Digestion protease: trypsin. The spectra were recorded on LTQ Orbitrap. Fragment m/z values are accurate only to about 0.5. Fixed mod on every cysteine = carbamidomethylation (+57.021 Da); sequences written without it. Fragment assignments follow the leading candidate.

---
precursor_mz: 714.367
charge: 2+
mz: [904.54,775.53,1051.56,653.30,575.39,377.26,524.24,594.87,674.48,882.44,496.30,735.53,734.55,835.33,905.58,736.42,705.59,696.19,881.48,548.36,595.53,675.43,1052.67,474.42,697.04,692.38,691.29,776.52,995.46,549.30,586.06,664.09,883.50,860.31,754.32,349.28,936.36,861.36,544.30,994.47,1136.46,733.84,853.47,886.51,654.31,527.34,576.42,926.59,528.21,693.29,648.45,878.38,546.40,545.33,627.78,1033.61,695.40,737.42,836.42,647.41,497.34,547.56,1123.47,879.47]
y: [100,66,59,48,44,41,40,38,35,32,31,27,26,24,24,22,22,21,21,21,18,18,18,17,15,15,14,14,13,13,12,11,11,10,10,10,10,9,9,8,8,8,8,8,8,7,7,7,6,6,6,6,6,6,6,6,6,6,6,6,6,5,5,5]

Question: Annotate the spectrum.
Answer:
a3	349.28
b3	377.26
y4	474.42
a4	496.30
b4	524.24
y5	575.39
y5 13C	576.42
y10²⁺	594.87
b5	653.30
b5 13C	654.31
y6	674.48
y6 13C	675.43
prec-H2O²⁺	705.59
b6	754.32
y7	775.53
y7 13C	776.52
b7-H2O	835.33
b7	853.47
y8-H2O	886.51
y8	904.54
y8 13C	905.58
y9-H2O	1033.61
y9	1051.56
y9 13C	1052.67

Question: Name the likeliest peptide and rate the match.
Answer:
  [Gln->pyro-Glu]-QQHFETVTSLVR - 0.99

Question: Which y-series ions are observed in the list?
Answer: y4, y5, y6, y7, y8, y9 and y10.

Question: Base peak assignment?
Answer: Ion: y8. m/z: 904.54. Corresponds to the last 8 residues (ETVTSLVR), charge 1+.

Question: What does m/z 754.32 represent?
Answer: The signal at m/z 754.32 corresponds to b6, namely the first 6 residues (QQHFET), charge 1+.